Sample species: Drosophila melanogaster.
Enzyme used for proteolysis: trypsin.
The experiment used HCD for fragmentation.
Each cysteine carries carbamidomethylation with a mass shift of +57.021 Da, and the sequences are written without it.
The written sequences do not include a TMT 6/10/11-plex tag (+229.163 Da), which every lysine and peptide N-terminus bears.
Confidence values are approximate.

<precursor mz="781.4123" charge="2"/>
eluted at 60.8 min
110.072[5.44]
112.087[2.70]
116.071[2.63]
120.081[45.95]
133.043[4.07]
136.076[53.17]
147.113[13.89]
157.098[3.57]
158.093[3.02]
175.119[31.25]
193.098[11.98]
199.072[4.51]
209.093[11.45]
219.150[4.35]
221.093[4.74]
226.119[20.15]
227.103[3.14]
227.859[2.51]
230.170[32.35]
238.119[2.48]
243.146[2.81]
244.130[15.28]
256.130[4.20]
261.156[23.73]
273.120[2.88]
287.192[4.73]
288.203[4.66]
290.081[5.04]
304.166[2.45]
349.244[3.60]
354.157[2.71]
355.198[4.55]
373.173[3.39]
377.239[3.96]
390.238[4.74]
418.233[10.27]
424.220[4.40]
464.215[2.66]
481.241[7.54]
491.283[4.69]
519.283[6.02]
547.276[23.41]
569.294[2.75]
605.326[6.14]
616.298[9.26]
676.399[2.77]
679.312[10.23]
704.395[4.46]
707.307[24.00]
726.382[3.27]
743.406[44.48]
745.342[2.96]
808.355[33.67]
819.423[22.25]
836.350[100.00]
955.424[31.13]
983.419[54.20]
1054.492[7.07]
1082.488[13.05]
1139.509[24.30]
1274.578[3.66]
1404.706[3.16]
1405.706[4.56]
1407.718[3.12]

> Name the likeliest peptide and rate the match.
FNNVDPGTVVDR
Match confidence: 99%

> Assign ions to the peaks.
  175.119 y1
  743.406 y7
  377.239 b1
  491.283 b2
  605.326 b3
  704.395 b4
  819.423 b5
  158.093 y1-NH3
  273.120 y2-NH3
  726.382 y7-NH3
  349.244 a1
  676.399 a4
  238.119 internal PGT-H2O
  256.130 internal PGT
  355.198 internal PGTV
  569.294 internal PGTVVD
  112.087 imm(R-NH3)
  120.081 imm(F)
  230.170 tag ion

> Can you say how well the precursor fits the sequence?
The calculated m/z equals 781.4122; accordingly, the error equals +0.1 ppm.

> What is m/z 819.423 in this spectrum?
The ion observed at m/z 819.423 is b5. It represents the first 5 residues (FNNVD), charge 1+.

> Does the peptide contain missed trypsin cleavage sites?
Missed sites: 0.